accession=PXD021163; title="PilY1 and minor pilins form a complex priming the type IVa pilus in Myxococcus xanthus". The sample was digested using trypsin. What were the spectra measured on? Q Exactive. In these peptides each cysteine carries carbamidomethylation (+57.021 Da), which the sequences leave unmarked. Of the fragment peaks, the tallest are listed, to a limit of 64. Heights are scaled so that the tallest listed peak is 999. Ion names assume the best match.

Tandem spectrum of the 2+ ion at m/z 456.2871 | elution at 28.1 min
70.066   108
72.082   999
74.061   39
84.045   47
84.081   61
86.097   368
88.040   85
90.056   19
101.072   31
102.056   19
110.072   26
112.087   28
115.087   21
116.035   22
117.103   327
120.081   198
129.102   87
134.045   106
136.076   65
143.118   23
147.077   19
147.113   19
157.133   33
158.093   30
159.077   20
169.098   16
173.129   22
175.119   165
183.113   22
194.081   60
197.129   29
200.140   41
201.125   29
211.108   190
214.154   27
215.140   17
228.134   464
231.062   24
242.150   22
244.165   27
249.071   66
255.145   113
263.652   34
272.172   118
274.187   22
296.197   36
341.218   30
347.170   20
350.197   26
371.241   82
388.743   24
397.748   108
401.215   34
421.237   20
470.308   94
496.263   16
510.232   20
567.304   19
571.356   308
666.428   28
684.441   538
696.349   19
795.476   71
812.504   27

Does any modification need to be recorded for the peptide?
No, none to report.

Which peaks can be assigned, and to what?
70.066 immonium P | 72.082 immonium V | 74.061 immonium T | 84.045 immonium Q-NH3 | 86.097 immonium L/I | 101.072 immonium Q | 112.087 immonium R-NH3 | 158.093 y1-NH3 | 173.129 internal TV-CO | 175.119 y1 | 183.113 internal TV-H2O | 197.129 internal VP | 200.140 a2 | 201.125 internal TV | 211.108 b2-NH3 | 214.154 internal QL-CO | 215.140 internal LT | 228.134 b2 | 242.150 internal QL | 255.145 y2-NH3 | 272.172 y2 | 296.197 internal VVP | 341.218 b3 | 371.241 y3 | 397.748 y7-H2O++ | 470.308 y4 | 571.356 y5 | 666.428 y6-H2O | 684.441 y6 | 795.476 y7-NH3 | 812.504 y7

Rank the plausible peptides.
VQLTVVPR - 99%

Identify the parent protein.
Lipoprotein (MXAN_2563, Q1D991), residues 100 to 107.